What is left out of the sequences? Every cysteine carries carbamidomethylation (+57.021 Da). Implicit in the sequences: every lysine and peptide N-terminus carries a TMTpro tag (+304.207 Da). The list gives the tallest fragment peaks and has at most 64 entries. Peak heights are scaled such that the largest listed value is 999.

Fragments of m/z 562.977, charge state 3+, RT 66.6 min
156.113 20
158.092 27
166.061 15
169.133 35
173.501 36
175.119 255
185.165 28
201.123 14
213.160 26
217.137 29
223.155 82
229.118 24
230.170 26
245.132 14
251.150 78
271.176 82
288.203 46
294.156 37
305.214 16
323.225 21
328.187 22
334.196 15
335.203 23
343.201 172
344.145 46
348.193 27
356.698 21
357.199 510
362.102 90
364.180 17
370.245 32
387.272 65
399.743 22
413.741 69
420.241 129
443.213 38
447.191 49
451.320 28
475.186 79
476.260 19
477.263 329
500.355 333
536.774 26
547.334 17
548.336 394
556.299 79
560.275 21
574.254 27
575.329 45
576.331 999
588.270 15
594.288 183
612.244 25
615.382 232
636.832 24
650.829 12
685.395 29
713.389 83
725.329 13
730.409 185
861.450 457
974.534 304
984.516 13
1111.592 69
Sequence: DGVHLMDDIVIR (99%)
PTMs: only the fixed ones | Chemical formula: C67[13C]7H124N18[15N]2O22S | Calculated monoisotopic mass: 1685.9095 Da | Share of listed intensity explained: 89% | Backbone bonds with an ion: 11 of 11 | Order not shown by the fragments: none
Fragment matches: 158.092 (y1-NH3); 175.119 (y1); 185.165 (int IV-CO); 201.123 (int DI-CO); 213.160 (int IV); 217.137 (int LM-CO); 223.155 (int HL-CO); 229.118 (int DI); 245.132 (int LM); 251.150 (int HL); 271.176 (y2-NH3); 288.203 (y2); 294.156 (int GVH); 305.214 (tag ion); 328.187 (int DIV); 344.145 (int DDI); 348.193 (b4-H2O²⁺); 357.199 (b4²⁺); 362.102 (int MDD); 370.245 (y3-NH3); 387.272 (y3); 413.741 (b5²⁺); 420.241 (b1); 443.213 (int DDIV); 475.186 (int LMDD); 477.263 (b2); 500.355 (y4); 536.774 (b7²⁺); 548.336 (a3); 556.299 (y9²⁺); 576.331 (b3); 594.288 (b8²⁺); 615.382 (y5); 650.829 (b9²⁺); 685.395 (a4); 713.389 (b4); 730.409 (y6); 861.450 (y7); 974.534 (y8); 1111.592 (y9)

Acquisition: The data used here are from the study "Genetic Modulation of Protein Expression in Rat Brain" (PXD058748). Sample species: Rattus norvegicus. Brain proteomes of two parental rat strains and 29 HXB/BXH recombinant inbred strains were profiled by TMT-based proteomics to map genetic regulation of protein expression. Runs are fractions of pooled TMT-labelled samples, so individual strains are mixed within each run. The protease here was trypsin. MS instrument: Orbitrap Fusion | fragmentation: HCD.